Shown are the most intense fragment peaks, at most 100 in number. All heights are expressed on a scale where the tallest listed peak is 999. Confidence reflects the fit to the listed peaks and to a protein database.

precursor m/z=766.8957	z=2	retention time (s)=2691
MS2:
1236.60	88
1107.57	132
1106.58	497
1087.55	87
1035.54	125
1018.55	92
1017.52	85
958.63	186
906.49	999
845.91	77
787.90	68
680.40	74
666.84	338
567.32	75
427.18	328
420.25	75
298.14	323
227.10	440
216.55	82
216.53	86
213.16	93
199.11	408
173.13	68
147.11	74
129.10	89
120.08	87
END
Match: LSPEAEPEIFATTK
Posterior probability: 0.99
Close rivals: none in contention
Mods: none | Elemental formula: C69H109N15O24 | Explained intensity: 80% | Cleavages seen: 8 of 13 | Residues whose order the peaks leave open: L1-S2, P3-E4, P7-E8, A11-T13
Ions assigned: {"immonium F": 120.08, "y1-H2O": 129.10, "y1": 147.11, "a2": 173.13, "internal PE-CO": 199.11, "internal PE": 227.10, "internal PEA": 298.14, "y4": 420.25, "internal PEAE": 427.18, "y5": 567.32, "y12(2+)": 666.84, "y6": 680.40, "y8": 906.49, "y9-H2O": 1017.52, "y9": 1035.54, "y10": 1106.58}

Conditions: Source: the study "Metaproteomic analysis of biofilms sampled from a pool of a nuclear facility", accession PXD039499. Recorded for this sample: organism: biofilm bacterial community (Sphingomonas, Caulobacter, Acidovorax); material: biofilm scraped from pool wall; setting: storage pool for radioactive materials in a nuclear facility. Proteolysis: trypsin. The peptides were measured on Q Exactive HF.